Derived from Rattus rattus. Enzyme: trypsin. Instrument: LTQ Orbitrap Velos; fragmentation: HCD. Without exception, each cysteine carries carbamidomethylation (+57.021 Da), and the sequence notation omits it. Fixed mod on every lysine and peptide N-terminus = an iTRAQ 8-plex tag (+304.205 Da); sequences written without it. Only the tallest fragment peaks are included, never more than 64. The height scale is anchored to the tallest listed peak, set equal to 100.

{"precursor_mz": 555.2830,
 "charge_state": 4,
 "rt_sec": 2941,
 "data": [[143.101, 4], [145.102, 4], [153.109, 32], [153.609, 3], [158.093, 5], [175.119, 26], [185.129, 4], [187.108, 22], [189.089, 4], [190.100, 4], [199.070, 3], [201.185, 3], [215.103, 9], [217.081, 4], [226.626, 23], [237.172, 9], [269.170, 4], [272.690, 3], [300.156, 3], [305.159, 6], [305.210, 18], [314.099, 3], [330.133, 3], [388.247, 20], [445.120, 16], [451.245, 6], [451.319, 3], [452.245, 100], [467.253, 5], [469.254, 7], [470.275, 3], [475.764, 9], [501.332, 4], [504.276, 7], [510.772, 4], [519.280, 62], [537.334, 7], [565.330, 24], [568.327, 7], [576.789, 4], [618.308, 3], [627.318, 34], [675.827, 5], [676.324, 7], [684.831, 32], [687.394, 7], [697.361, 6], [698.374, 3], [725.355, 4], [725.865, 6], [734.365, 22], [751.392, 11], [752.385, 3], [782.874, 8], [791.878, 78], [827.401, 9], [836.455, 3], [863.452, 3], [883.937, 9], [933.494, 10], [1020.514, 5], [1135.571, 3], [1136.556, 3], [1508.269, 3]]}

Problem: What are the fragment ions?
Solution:
175.119	y1 +R
469.254	y3 +FF
568.327	y4 +V
697.361	y5 +E
475.764	y7++ +PR
519.280	y8++ +S
576.789	y9++ +D
627.318	y10++ +T
684.831	y11++ +D
734.365	y12++ +V
791.878	y13++ +D
827.401	y14++ +A
883.937	y15++ +I
452.245	b1 +M[+15.9949]
565.330	b2 +I
751.392	b4 +AD
158.093	y1-NH3
305.159	y2-NH3
451.245	y3-H2O
836.455	y6-NH3
933.494	y7-NH3
467.253	y7-NH3++
1020.514	y8-NH3
510.772	y8-NH3++
1135.571	y9-NH3
618.308	y10-H2O++
675.827	y11-H2O++
676.324	y11-NH3++
725.355	y12-H2O++
725.865	y12-NH3++
782.874	y13-H2O++
501.332	b2-CH4SO
687.394	b4-CH4SO
752.385	b11-H2O++
537.334	a2
185.129	int(IA)
187.108	int(DV-CO)
189.089	int(DT-CO)
199.070	int(DT-H2O)
215.103	int(DV)
217.081	int(DT)
300.156	int(IAD)
330.133	int(DVD)
305.210	cleaved tag
698.374	y5 M+1
1136.556	y9-NH3 M+1

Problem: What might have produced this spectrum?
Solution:
  M[+15.9949]IADVDTDSPREVFFR	high, 99%